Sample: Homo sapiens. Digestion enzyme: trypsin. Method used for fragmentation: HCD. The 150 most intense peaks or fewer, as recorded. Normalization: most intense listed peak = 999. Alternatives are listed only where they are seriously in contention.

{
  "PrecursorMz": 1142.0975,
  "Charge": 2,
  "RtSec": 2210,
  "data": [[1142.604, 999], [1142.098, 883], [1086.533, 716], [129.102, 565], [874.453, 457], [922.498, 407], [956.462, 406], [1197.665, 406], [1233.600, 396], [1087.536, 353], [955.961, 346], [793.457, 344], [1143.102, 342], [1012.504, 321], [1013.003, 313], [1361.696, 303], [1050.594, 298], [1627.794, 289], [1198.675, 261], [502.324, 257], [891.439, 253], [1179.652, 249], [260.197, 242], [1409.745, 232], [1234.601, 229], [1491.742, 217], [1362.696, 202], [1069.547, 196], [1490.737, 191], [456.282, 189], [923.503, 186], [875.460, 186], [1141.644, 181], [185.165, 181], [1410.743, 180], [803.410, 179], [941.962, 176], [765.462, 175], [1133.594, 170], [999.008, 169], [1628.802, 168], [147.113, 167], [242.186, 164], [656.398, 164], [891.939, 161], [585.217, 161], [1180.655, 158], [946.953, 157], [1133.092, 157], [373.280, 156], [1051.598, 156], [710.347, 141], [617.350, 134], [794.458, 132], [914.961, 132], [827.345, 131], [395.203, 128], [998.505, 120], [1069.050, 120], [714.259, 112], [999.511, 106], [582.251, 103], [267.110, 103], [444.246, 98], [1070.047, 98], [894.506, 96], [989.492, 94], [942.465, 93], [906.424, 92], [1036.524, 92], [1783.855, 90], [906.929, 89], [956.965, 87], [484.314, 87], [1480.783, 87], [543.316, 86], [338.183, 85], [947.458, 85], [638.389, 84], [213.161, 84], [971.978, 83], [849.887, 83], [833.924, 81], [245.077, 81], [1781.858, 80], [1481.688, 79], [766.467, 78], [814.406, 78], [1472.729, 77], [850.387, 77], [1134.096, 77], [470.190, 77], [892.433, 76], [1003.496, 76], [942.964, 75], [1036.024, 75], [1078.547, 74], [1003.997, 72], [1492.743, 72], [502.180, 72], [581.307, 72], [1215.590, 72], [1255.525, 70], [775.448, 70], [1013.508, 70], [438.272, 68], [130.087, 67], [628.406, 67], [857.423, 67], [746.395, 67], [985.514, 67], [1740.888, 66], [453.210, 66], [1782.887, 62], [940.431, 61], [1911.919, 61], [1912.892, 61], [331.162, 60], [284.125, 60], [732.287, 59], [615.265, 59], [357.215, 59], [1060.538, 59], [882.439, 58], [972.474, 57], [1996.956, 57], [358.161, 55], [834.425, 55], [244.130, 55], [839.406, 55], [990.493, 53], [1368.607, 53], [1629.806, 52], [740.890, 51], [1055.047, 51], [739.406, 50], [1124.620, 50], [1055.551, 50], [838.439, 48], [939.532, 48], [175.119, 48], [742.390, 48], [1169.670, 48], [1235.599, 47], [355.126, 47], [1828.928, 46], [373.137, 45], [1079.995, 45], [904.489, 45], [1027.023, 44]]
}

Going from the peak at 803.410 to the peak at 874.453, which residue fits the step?
Between the peaks lies a gap of 71.043, matching alanine (A), for which the residue mass is 71.037.

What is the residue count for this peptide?
20 amino acid residues.

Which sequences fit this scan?
1. VLKDSLHEKFPDAGEDELLK [high, 99%]

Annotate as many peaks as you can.
129.102 -> y1-H2O, 130.087 -> y1-NH3, 147.113 -> y1, 185.165 -> a2, 213.161 -> b2, 242.186 -> y2-H2O, 244.130 -> int KD, 245.077 -> int ED, 260.197 -> y2, 267.110 -> int HE, 284.125 -> int PDA, 331.162 -> int KDS, 338.183 -> int SLH, 357.215 -> int LKD, 358.161 -> int DEL, 373.137 -> int DAGE, 373.280 -> y3, 395.203 -> int HEK, 438.272 -> b4-H2O, 444.246 -> int LKDS, 453.210 -> int DSLH, 456.282 -> b4, 470.190 -> int PDAGE, 484.314 -> y4-H2O, 502.324 -> y4, 543.316 -> b5, 585.217 -> int PDAGED, 617.350 -> y5, 628.406 -> a6, 638.389 -> b6-H2O, 656.398 -> b6, 740.890 -> b13^2, 746.395 -> y6, 765.462 -> a7, 766.467 -> a7 M+1, 775.448 -> b7-H2O, 793.457 -> b7, 794.458 -> b7 M+1, 803.410 -> y7, 814.406 -> y14^2, 833.924 -> b15^2, 834.425 -> b15^2 M+1, 857.423 -> y8-NH3, 874.453 -> y8, 875.460 -> y8 M+1, 882.439 -> b16-H2O^2, 891.439 -> b16^2, 891.939 -> b16^2 M+1, 892.433 -> b16^2 M+2, 894.506 -> a8, 904.489 -> b8-H2O, 922.498 -> b8, 923.503 -> b8 M+1, 946.953 -> b17-H2O^2, 947.458 -> b17-H2O^2 M+1, 955.961 -> b17^2, 956.462 -> b17^2 M+1, 956.965 -> b17^2 M+2, 971.978 -> y17^2, 972.474 -> y17^2 M+1, 1003.496 -> b18-H2O^2, 1003.997 -> b18-H2O^2 M+1, 1012.504 -> b18^2, 1013.003 -> b18^2 M+1, 1013.508 -> b18^2 M+2, 1027.023 -> y18-H2O^2, 1036.024 -> y18^2, 1036.524 -> y18^2 M+1, 1050.594 -> b9, 1051.598 -> b9 M+1, 1060.538 -> b19-NH3^2, 1069.050 -> b19^2, 1069.547 -> b19^2 M+1, 1070.047 -> b19^2 M+2, 1086.533 -> y10, 1087.536 -> y10 M+1, 1133.092 -> prec-H2O^2, 1133.594 -> prec-H2O^2 M+1, 1134.096 -> prec-H2O^2 M+2, 1142.098 -> prec^2, 1142.604 -> prec^2 M+1, 1143.102 -> prec^2 M+2, 1169.670 -> a10, 1179.652 -> b10-H2O, 1180.655 -> b10-H2O M+1, 1197.665 -> b10, 1198.675 -> b10 M+1, 1215.590 -> y11-H2O, 1233.600 -> y11, 1234.601 -> y11 M+1, 1235.599 -> y11 M+2, 1361.696 -> y12, 1362.696 -> y12 M+1, 1409.745 -> b12, 1410.743 -> b12 M+1, 1472.729 -> y13-H2O, 1480.783 -> b13, 1490.737 -> y13, 1491.742 -> y13 M+1, 1492.743 -> y13 M+2, 1627.794 -> y14, 1628.802 -> y14 M+1, 1629.806 -> y14 M+2, 1740.888 -> y15, 1781.858 -> b16